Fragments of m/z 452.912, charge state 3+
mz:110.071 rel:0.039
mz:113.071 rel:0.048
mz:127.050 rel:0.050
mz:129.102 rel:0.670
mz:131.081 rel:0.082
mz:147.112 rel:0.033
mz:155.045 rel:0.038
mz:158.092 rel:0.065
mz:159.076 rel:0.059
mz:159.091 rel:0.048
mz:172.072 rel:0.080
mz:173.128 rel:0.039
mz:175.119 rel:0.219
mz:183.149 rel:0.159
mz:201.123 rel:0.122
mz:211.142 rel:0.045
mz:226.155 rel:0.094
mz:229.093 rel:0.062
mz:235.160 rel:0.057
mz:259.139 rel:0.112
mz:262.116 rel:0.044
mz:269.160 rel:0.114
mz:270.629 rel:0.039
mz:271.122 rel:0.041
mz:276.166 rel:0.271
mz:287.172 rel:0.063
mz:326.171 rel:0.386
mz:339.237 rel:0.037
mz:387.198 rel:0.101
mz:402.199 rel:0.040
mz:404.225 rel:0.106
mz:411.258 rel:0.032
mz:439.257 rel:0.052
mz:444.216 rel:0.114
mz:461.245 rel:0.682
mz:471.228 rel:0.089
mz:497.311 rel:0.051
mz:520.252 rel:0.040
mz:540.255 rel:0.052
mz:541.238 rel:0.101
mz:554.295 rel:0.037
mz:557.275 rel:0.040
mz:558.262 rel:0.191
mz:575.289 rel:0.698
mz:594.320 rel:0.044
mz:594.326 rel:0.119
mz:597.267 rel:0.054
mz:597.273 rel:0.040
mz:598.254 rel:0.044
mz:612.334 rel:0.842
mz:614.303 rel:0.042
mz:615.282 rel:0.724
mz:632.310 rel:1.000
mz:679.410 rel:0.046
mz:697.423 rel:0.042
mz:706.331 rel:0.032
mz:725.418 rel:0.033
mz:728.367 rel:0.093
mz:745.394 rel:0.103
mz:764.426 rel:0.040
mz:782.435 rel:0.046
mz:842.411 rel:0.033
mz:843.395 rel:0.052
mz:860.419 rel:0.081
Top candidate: GTKPIDLGNGQTR (very high, 99%)
Mods: none
Calculated mass: 1355.7157 Da
Share of listed intensity explained: 79%
Cleavages seen: 10 of 12
Measured neutral mass: 1355.714 Da
Ions assigned:
m/z 131.08: a2
m/z 158.09: y1-NH3
m/z 159.08: b2
m/z 172.07: GN internal
m/z 175.12: y1
m/z 183.15: PI-CO internal
m/z 211.14: PI internal
m/z 226.16: KP internal
m/z 229.09: GNG internal
m/z 259.14: y2-NH3
m/z 269.16: b3-H2O
m/z 276.17: y2
m/z 287.17: b3
m/z 326.17: PID internal
m/z 339.24: KPI internal
m/z 387.20: y3-NH3
m/z 404.23: y3
m/z 439.26: PIDL internal
m/z 444.22: y4-NH3
m/z 461.25: y4
m/z 497.31: b5
m/z 557.28: y5-H2O
m/z 558.26: y5-NH3
m/z 575.29: y5
m/z 594.33: b6-H2O
m/z 612.33: b6
m/z 614.30: y6-H2O
m/z 615.28: y6-NH3
m/z 632.31: y6
m/z 697.42: a7
m/z 725.42: b7
m/z 728.37: y7-NH3
m/z 745.39: y7
m/z 764.43: b8-H2O
m/z 782.44: b8
m/z 842.41: y8-H2O
m/z 843.40: y8-NH3
m/z 860.42: y8

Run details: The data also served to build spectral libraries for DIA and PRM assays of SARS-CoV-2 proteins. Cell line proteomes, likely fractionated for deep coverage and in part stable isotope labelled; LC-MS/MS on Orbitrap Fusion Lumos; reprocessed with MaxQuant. Digest: trypsin. Instrument used: Orbitrap Fusion Lumos.